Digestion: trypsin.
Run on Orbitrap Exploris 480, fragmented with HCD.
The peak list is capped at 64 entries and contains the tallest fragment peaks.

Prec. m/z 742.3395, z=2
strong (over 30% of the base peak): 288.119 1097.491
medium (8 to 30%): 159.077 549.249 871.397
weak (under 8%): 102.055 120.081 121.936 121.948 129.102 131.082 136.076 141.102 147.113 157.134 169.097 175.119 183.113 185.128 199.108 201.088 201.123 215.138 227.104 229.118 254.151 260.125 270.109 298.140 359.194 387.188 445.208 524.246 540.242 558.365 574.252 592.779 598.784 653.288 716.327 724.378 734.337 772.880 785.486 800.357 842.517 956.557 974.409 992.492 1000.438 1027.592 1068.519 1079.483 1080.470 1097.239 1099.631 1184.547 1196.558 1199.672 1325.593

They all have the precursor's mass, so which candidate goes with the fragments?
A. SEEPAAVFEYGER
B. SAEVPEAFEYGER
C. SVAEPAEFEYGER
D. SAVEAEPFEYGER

Answer: B
Count of matched b and y ions: 4 for A, 14 for B, 8 for C and 9 for D.

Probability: 99%
Peak assignments:
* 175.119 = y1+
* 524.246 = y4+
* 653.288 = y5+
* 800.357 = y6+
* 871.397 = y7+
* 1000.438 = y8+
* 1097.491 = y9+
* 549.249 = y9++
* 1196.558 = y10+
* 598.784 = y10++
* 1325.593 = y11+
* 159.077 = b2+
* 288.119 = b3+
* 387.188 = b4+
* 1079.483 = y9-H2O+
* 1080.470 = y9-NH3+
* 540.242 = y9-H2O++
* 270.109 = b3-H2O+
* 131.082 = a2+
* 260.125 = a3+
* 359.194 = a4+
* 199.108 = PE-CO internal
* 201.088 = AE internal
* 201.123 = EV-CO internal
* 227.104 = PE internal
* 229.118 = EV internal
* 298.140 = PEA internal
* 445.208 = PEAF internal
* 574.252 = PEAFE internal
* 102.055 = E immonium
* 120.081 = F immonium
* 136.076 = Y immonium